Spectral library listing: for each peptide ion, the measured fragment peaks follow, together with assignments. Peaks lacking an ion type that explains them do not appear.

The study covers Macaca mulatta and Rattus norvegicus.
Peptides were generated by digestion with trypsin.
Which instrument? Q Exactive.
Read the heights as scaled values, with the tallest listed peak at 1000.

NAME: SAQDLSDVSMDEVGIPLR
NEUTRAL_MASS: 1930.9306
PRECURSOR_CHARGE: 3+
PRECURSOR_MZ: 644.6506
m/e          Abund        label
--------------------------------------
159.076      109          b2
175.119      393          y1
334.105      97           internal SMD
368.228      207          y3-NH3
385.256      452          y3
402.161      116          b4
498.339      152          y4
515.247      107          b5
555.360      1000         y5
654.426      325          y6
783.473      137          y7
898.498      243          y8
Certainty: secure, 99%

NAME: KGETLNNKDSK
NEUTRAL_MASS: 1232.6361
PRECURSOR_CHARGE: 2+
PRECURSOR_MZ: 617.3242
m/e          Abund        label
--------------------------------------
86.097       86           imm(L/I)
129.102      1000         y1-H2O
130.086      143          y1-NH3
147.112      224          y1
186.123      43           b2
216.134      175          y2-H2O
234.144      514          y2
349.170      150          y3
544.769      41           y10-NH3++
553.277      46           y10++
591.303      86           y5
608.318      116          parent-H2O++
608.816      156          parent-NH3++
705.351      81           y6
757.379      48           b7
818.435      33           y7
885.478      87           b8
919.475      96           y8
982.486      76           b9-H2O
1000.498     151          b9
1088.515     43           y10-NH3
1105.539     202          y10
Certainty: secure, 99%

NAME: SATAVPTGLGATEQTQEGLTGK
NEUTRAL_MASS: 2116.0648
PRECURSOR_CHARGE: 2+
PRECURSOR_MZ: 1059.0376
m/e          Abund        label
--------------------------------------
159.076      48           b2
171.113      26           internal AV
173.092      58           internal AT
199.107      34           internal PT
204.133      41           y2
238.118      24           internal PTG-H2O
242.112      212          b3-H2O
256.129      53           internal PTG
260.123      109          b3
272.159      32           internal TAV
303.166      29           a4
305.181      87           y3
313.149      631          b4-H2O
331.160      431          b4
369.212      53           internal TAVP
402.233      112          a5
412.218      142          b5-H2O
426.234      23           internal PTGLG
430.228      146          b5
475.286      91           y5
497.270      42           internal PTGLGA
604.327      46           y6
715.362      23           y7-NH3
732.385      50           y7
798.430      24           b9
833.434      88           y8
835.424      41           y17-H2O++
844.426      204          y17++
944.472      27           y9-NH3
961.488      72           y9
1090.531     73           y10
1191.582     129          y11
1262.623     66           y12
1319.640     259          y13
1432.735     46           y14
1489.743     100          y15
1590.794     48           y16
1669.842     104          y17-H2O
1670.832     118          y17-NH3
1687.847     1000         y17
1786.926     30           y18
Certainty: secure, 99%